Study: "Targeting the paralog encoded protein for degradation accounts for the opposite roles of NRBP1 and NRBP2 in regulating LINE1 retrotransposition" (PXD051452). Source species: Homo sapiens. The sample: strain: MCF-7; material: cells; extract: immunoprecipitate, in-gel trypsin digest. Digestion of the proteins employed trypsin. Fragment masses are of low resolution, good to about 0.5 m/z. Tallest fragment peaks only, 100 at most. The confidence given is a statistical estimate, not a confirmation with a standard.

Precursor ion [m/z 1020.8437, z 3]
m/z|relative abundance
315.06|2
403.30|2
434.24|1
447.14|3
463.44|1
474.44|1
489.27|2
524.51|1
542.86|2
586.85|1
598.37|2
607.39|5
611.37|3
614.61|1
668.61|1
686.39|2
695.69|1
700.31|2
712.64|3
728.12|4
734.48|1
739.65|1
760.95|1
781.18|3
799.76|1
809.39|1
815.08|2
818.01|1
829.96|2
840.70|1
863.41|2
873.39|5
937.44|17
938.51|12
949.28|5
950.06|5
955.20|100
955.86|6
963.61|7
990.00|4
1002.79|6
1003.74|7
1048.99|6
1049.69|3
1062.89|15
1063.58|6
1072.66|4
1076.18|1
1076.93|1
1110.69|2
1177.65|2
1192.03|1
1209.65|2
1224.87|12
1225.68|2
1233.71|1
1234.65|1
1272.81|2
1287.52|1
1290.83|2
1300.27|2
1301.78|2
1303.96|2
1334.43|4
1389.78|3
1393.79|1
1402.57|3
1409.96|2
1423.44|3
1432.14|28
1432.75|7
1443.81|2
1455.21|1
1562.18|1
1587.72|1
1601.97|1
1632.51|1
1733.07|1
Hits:
* VVPVSLSEVYLLQC[+57.0215]NM[+15.9949]KFPTQSSFDR (0.90)
Modified residues: carbamidomethylation on C14 and oxidation on M16; Calculated monoisotopic mass: 3059.5096 Da; Bonds covered: 5 of 25; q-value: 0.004; Protein match: Protein TANC2 (TANC2, Q9HCD6); Observed mass: 3059.509 Da
Fragment matches:
m/z 542.86: y_9^2+
m/z 611.37: y_5
m/z 937.44: y_8
m/z 938.51: y_8 M+1
m/z 955.20: y_24^3+
m/z 1062.89: b_18^2+
m/z 1224.87: y_20-H2O^2+ or y_20-NH3^2+
m/z 1432.14: y_24^2+
m/z 1443.81: b_25^2+